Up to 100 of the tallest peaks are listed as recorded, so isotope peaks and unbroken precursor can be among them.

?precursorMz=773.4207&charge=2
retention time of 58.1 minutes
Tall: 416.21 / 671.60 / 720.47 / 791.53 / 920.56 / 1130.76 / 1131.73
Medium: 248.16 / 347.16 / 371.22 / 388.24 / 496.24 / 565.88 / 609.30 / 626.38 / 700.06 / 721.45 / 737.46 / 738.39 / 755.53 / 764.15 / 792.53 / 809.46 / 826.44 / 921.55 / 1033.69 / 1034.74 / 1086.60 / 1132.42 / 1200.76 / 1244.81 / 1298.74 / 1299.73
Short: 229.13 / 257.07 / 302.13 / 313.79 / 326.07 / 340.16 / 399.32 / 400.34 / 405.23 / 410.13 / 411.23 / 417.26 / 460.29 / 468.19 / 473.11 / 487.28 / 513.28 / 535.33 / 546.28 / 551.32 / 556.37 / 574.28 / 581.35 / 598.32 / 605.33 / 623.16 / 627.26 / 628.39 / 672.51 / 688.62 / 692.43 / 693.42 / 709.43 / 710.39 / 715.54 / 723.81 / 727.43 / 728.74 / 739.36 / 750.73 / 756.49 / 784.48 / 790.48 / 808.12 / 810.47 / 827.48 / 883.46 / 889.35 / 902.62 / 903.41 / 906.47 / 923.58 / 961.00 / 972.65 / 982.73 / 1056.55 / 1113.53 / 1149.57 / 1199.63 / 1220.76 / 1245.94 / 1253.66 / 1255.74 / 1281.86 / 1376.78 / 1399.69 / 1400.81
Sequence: FGPNPIEAPYLVTK
Chance of being right: 99%
Elemental formula: C74H112N16O20; Share of listed intensity explained: 83%; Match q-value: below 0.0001; Neutral mass: 1544.827 Da; Residues whose order the peaks leave open: P9-Y10
Interpreted peaks: 248.16 -> y2, 302.13 -> b3, 347.16 -> y3, 388.24 -> a4, 399.32 -> b4-NH3, 400.34 -> b4-NH3 M+1, 416.21 -> b4, 417.26 -> b4 M+1, 460.29 -> y4, 496.24 -> b5-NH3, 513.28 -> b5, 565.88 -> y10^2, 598.32 -> a6, 609.30 -> b6-NH3, 626.38 -> b6, 627.26 -> b6 M+1, 671.60 -> y12^2, 700.06 -> y13^2, 720.47 -> y6, 721.45 -> y6 M+1, 727.43 -> a7, 737.46 -> b7-H2O, 738.39 -> b7-NH3, 739.36 -> b7-NH3 M+1, 755.53 -> b7, 756.49 -> b7 M+1, 791.53 -> y7, 792.53 -> y7 M+1, 809.46 -> b8-NH3, 810.47 -> b8-NH3 M+1, 826.44 -> b8, 827.48 -> b8 M+1, 902.62 -> y8-H2O, 920.56 -> y8, 921.55 -> y8 M+1, 1033.69 -> y9, 1034.74 -> y9 M+1, 1086.60 -> b10, 1130.76 -> y10, 1131.73 -> y10 M+1, 1199.63 -> b11, 1244.81 -> y11, 1245.94 -> y11 M+1, 1298.74 -> b12, 1299.73 -> b12 M+1, 1399.69 -> b13, 1400.81 -> b13 M+1

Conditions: Derived from Cutibacterium granulosum DSM 20700. The peptides come from proteins digested with trypsin. MS2 spectra: CID, acquired on Orbitrap Fusion Lumos. The fragment scans are low resolution (about ±0.5 m/z).